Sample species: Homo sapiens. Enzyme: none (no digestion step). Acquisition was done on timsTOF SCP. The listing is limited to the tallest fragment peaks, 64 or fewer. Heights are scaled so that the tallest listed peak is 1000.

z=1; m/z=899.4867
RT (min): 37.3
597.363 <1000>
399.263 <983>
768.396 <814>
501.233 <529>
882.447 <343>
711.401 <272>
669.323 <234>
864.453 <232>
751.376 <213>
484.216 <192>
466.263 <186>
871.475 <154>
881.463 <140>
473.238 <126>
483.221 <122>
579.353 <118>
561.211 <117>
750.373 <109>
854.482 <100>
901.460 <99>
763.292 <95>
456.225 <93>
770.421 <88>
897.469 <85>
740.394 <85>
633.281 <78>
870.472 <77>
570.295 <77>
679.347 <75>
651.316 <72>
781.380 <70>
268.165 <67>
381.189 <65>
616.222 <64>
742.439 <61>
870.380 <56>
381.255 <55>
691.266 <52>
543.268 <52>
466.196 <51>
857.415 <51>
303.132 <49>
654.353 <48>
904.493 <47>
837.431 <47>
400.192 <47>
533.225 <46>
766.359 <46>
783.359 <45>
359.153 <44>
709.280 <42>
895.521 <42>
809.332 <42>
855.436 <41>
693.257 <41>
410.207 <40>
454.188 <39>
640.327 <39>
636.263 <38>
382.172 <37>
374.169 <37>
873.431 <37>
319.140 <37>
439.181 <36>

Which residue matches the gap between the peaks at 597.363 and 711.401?
The separation is 114.038, consistent with asparagine (N) at residue mass 114.043.

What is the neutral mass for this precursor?
898.479 Da = 1 × (m/z − 1.00728).

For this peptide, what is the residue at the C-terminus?
L/I, that is, leucine or isoleucine.

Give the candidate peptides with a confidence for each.
TSNPTPAVL [confident]

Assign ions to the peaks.
int PAV at 268.165 | b3 at 303.132 | y4-H2O at 381.255 | b4-H2O at 382.172 | y4 at 399.263 | int NPTP at 410.207 | int PTPAV at 466.263 | a5 at 473.238 | b5-H2O at 483.221 | b5 at 501.233 | y6-H2O at 579.353 | y6 at 597.363 | b7-H2O at 651.316 | b7 at 669.323 | y7 at 711.401 | a8 at 740.394 | b8-H2O at 750.373 | b8-NH3 at 751.376 | b8 at 768.396

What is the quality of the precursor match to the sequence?
That is an error of +3.8 ppm, since the calculated m/z is 899.4833.

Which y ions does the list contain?
y4, y6 and y7.

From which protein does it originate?
F-BAR domain only protein 2 (FCHO2, Q0JRZ9), residues 586 to 594.